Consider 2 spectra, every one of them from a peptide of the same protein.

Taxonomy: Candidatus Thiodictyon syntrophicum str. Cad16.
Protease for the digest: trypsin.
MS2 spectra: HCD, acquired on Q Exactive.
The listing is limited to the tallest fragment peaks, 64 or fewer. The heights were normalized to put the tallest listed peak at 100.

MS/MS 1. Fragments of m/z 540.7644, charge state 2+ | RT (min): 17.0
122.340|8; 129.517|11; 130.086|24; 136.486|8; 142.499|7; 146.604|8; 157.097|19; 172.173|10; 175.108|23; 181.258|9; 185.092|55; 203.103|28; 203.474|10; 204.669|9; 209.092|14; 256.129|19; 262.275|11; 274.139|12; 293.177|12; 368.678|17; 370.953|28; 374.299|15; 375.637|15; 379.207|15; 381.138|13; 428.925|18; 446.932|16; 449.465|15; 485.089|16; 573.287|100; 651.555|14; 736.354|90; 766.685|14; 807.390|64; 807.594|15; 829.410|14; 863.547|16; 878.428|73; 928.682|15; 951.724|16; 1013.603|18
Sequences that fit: {"TTAAYGHFGR": 0.99}
Labelled peaks:
ion	m/z
a2	175.108
b2-H2O	185.092
b2	203.103
b3-H2O	256.129
b3	274.139
y6++	368.678
y3	379.207
y5	573.287
y6	736.354
y7	807.390
y8	878.428

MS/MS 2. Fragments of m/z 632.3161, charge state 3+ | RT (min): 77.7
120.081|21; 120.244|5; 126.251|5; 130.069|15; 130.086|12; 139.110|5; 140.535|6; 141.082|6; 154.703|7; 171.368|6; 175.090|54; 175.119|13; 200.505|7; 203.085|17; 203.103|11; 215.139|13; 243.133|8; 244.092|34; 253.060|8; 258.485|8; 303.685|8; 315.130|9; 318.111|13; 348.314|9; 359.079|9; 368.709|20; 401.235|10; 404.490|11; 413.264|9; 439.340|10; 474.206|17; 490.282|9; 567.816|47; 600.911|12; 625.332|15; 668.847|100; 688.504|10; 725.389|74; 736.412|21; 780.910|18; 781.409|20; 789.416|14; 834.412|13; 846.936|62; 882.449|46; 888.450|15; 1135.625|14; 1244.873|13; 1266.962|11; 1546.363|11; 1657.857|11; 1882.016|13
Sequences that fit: {"MADQISDAVLDEIYRR": 0.99}
Labelled peaks:
ion	m/z
a2	175.090
y1	175.119
b2	203.085
int(EI-CO)	215.139
int(EI)	243.133
int(DQ)	244.092
int(ADQ)	315.130
b3	318.111
y5++	368.709
y9++	567.816
y10++	625.332
y11++	668.847
y12++	725.389
y5	736.412
y13-NH3++	780.910
y13-NH3++ M+1	781.409
y13++	789.416
y6-NH3	834.412
y14++	846.936
y15++	882.449

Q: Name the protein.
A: S-adenosylmethionine synthase (metK, A0A2K8UGG9).

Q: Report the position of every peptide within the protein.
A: MADQISDAVLDEIYRR (20-35), TTAAYGHFGR (365-374).

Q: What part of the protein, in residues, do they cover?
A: Covered residues: 26/396 (7%).